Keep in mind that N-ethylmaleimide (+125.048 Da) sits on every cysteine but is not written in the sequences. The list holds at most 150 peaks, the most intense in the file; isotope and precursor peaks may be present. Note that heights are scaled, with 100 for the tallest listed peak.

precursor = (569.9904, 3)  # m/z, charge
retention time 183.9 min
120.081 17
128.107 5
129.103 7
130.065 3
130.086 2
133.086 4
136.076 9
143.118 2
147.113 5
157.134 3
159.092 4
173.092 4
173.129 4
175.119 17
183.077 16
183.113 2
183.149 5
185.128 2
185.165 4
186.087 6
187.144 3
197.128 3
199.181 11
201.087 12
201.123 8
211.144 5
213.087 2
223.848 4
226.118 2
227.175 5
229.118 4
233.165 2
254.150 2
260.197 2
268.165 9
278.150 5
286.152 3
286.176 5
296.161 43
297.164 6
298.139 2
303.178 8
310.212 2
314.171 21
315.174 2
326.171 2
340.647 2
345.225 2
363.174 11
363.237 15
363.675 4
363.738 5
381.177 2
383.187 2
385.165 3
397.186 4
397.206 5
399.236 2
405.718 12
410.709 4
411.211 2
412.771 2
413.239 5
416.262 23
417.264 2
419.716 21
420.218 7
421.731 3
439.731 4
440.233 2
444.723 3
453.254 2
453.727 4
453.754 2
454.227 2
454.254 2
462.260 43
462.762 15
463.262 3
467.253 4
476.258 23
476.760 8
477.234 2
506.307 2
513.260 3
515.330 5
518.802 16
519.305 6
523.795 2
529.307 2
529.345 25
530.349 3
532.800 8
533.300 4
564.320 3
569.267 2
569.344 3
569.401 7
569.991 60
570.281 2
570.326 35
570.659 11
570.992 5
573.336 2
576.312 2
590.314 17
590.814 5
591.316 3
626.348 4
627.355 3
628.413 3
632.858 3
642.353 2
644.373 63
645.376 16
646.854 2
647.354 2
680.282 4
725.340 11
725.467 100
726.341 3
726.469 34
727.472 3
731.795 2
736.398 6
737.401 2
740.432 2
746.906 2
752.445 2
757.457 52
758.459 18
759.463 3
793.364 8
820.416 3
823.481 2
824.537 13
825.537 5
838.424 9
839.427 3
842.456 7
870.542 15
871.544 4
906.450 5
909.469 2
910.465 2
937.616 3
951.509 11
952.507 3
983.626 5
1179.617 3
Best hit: CRKPDLLLDIIQR, 99%
Modifications: only the fixed ones; Monoisotopic mass: 1706.9502 Da; Cleavages seen: 10 of 12; Protein: Integrator complex subunit 1 (IntS1, Q9W1C5); Species: Drosophila melanogaster; Residues whose order the peaks leave open: C1-R2, P4-D5
Fragment ions: y1 (175.12), LL-CO internal (199.18), DL-CO internal (201.12), PD internal (213.09), LL internal (227.18), DL internal (229.12), y2-NH3 (286.15), y2 (303.18), PDL internal (326.17), b5²⁺ (363.17), b5²⁺ isotope (363.68), b2 (385.17), y3-NH3 (399.24), b6-H2O²⁺ (410.71), b6-H2O²⁺ isotope (411.21), y3 (416.26), y3 isotope (417.26), b6²⁺ (419.72), b6²⁺ isotope (420.22), b7-H2O²⁺ (467.25), b7²⁺ (476.26), b7²⁺ isotope (476.76), b3 (513.26), b8-H2O²⁺ (523.80), y4 (529.35), y4 isotope (530.35), b8²⁺ (532.80), b8²⁺ isotope (533.30), prec-NH3³⁺ (564.32), prec³⁺ (569.99), prec³⁺ isotope (570.33), prec³⁺ 2nd isotope (570.66), prec³⁺ 3rd isotope (570.99), b9²⁺ (590.31), b9²⁺ isotope (590.81), b9²⁺ 2nd isotope (591.32), y5 (644.37), y5 isotope (645.38), b10²⁺ (646.85), b10²⁺ isotope (647.35), b5 (725.34), b5 isotope (726.34), y6-NH3 (740.43), y6 (757.46), y6 isotope (758.46), y6 2nd isotope (759.46), b6-H2O (820.42), b6 (838.42), b6 isotope (839.43), y7 (870.54), y7 isotope (871.54), b7 (951.51), b7 isotope (952.51), y8 (983.63), b9 (1179.62)

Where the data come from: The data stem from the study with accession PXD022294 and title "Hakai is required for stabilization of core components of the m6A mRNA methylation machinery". The sample comes from Drosophila melanogaster. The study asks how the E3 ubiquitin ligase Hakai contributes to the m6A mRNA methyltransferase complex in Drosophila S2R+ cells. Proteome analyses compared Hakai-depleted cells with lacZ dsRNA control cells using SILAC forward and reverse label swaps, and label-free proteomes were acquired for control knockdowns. Conditions of this sample: strain: S2R+; material: cells; genotype: control knockdown (lacZ dsRNA). The peptides come from proteins digested with trypsin. The peptide ions were fragmented by HCD; the mass spectrometer was Q Exactive Plus.